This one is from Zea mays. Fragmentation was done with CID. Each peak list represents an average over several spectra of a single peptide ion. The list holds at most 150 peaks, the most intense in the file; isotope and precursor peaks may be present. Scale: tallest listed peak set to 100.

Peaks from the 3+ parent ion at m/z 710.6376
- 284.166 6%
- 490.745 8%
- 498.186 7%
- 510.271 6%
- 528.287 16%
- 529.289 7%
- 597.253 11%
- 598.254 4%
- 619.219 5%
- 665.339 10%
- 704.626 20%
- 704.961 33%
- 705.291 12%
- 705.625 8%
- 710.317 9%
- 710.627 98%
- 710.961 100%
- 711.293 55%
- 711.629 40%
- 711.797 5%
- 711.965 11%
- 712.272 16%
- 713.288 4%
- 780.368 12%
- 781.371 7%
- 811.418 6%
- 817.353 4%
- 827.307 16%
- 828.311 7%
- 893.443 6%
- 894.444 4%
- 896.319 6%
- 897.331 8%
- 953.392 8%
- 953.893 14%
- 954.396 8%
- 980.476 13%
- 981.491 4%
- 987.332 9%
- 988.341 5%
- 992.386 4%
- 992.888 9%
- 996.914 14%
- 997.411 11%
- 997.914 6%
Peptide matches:
  HSSADVDDC(+57.02)YSLDHPFHK 99%
Molecular formula: C91H128N26O32S
Calculated mass: 2128.8909 Da
Explained intensity: 92%
Bonds covered: 14 of 17
Labelled peaks:
284.166  y(2)
528.287  y(4)
665.339  y(5)
780.368  y(6)
893.443  y(7)
980.476  y(8)
490.745  y(8)++
953.392  y(16)++
996.914  y(17)++
498.186  b(5)
597.253  b(6)
712.272  b(7)
827.307  b(8)
987.332  b(9)
619.219  b(11)++
992.386  b(17)++
510.271  y(4)-H2O
704.626  prec-H2O+++
704.961  prec-NH3+++
710.627  prec+++
529.289  y(4) iso1
598.254  b(6) iso1
705.291  prec-NH3+++ iso1
705.625  prec-NH3+++ iso2
710.961  prec+++ iso1
711.293  prec+++ iso2
711.629  prec+++ iso3
781.371  y(6) iso1
828.311  b(8) iso1
894.444  y(7) iso1
953.893  y(16)++ iso1
954.396  y(16)++ iso2
981.491  y(8) iso1
988.341  b(9) iso1
992.888  b(17)++ iso1
997.411  y(17)++ iso1
997.914  y(17)++ iso2